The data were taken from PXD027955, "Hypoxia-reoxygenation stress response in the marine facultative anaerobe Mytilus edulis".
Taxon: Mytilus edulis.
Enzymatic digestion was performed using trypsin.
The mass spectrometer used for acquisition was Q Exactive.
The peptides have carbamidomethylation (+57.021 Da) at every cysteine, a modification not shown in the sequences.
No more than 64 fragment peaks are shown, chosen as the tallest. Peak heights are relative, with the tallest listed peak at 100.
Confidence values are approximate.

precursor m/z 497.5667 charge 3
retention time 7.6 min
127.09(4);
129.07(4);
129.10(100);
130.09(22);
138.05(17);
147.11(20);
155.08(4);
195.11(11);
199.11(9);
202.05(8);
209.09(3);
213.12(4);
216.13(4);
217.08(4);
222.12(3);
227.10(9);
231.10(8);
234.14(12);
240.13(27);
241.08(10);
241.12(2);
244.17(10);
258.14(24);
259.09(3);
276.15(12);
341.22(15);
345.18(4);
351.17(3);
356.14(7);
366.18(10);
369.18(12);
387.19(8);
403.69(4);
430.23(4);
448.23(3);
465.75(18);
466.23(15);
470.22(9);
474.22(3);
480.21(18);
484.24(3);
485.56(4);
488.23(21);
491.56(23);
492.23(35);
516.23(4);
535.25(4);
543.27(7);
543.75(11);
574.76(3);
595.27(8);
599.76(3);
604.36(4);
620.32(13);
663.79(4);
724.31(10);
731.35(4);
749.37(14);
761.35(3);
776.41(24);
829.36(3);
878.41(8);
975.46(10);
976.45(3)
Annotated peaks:
  147.11 y1 +K
  276.15 y2 +E
  492.23 y4 +SE
  620.32 y5 +K
  749.37 y6 +E
  878.41 y7 +E
  975.46 y8 +P
  488.23 y8++
  259.09 b2 +EE
  387.19 b3 +K
  516.23 b4 +E
  543.75 b9++
  129.10 y1-H2O
  130.09 y1-NH3
  258.14 y2-H2O
  474.22 y4-H2O
  731.35 y6-H2O
  366.18 y6-H2O++
  241.08 b2-H2O
  369.18 b3-H2O
  595.27 b5-H2O
  724.31 b6-H2O
  599.76 b10-NH3++
  663.79 b11-H2O++
  231.10 a2
  491.56 prec-H2O+++
  199.11 int. EP-CO
  209.09 int. EP-H2O
  216.13 int. KS
  217.08 int. SE
  227.10 int. EP
  345.18 int. EKS
  356.14 int. EPE
  484.24 int. EKEP
Shortlist: {"EEKEPEEKSEEK": "99%"}
Modified residues: none
Monoisotopic mass: 1489.6784 Da
Precursor mass error: -0.1 ppm
Bond coverage: 10 of 11
Organism: Mytilus edulis
Neutral mass: 1489.678 Da
Residues the ladder does not order: none